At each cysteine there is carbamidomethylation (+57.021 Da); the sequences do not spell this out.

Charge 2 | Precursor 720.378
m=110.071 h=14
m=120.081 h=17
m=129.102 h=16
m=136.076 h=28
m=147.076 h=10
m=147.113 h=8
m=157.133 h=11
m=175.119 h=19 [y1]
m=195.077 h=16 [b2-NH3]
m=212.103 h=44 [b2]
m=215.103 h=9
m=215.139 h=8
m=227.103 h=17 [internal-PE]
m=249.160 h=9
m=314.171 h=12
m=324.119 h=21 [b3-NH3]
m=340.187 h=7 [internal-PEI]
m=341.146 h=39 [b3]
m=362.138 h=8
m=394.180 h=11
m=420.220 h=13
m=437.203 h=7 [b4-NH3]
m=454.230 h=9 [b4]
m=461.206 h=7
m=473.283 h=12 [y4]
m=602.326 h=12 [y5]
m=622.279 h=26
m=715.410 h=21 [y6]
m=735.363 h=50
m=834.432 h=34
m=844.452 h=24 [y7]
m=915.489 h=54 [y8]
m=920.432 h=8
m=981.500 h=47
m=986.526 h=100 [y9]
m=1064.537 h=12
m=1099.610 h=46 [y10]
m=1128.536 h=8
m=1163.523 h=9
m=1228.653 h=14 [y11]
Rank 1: NPEIAAEIEQGIR
Chance of being right: 0.99
Next best: none found
Elemental formula: C61H102N18O22 | Monoisotopic mass: 1438.7416 Da | Explained intensity: 55% | Cleavages seen: 9 of 12 | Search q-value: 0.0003 | Order not shown by the fragments: N1-P2, Q10-I12
Further peaks fit a co-eluting peptide: VDVM(+15.99)FVISDSSAR/2 at m/z 721.35, with b2 (215.103); b3 (314.171); y4 (420.220); b4 (461.206); y6 (622.279); y7 (735.363); y8 (834.432); y9 (981.500); y10 (1128.536)

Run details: The proteins underwent trypsin digestion. Acquired on Orbitrap Exploris 480 with HCD.